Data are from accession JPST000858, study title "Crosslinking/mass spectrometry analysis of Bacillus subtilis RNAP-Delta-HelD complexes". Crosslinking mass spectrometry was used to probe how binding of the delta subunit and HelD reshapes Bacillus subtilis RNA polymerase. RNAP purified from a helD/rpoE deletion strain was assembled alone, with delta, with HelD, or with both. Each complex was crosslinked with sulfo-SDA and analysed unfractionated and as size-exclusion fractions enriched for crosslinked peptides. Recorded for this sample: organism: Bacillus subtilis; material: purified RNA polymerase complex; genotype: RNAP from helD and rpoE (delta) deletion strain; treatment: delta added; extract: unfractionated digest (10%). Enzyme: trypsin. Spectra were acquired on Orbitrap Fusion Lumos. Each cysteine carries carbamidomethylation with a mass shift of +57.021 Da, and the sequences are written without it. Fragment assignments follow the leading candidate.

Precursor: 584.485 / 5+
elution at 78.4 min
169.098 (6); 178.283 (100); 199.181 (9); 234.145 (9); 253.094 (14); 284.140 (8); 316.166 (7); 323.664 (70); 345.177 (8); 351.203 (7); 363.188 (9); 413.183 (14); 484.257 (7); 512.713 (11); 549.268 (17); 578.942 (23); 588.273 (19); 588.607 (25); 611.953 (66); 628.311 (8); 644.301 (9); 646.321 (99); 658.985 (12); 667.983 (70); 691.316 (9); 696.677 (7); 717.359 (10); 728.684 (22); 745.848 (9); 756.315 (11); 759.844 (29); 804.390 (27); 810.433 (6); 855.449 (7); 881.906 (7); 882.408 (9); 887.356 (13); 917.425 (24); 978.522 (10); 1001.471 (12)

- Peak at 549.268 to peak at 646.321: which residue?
  The peaks are 97.053 apart, matching proline (P) with residue mass 97.053.

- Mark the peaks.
  y_2 234.145
y_3 363.188
y_4 549.268
y_5 646.321
y_5^2 323.664
y_6 717.359
y_7 804.390
b_2 253.094
b_7 756.315
b_8 887.356
b_9^2 512.713
b_12^2 691.316
b_13^2 759.844
b_15^2 881.906
b_15^3 588.273
b_16^2 917.425
b_16^3 611.953
b_17^3 644.301
b_18^2 1001.471
b_18^3 667.983
y_3-H2O 345.177
y_5-H2O 628.311
int(AP) 169.098
int(PW) 284.140
int(PFA) 316.166
int(PWE) 413.183
int(PFAPA) 484.257
b_15^3+i 588.607
b_15^2+i 882.408

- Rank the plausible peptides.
  HDLSSTDMHPFIHPFAPAISAPWESK (0.99)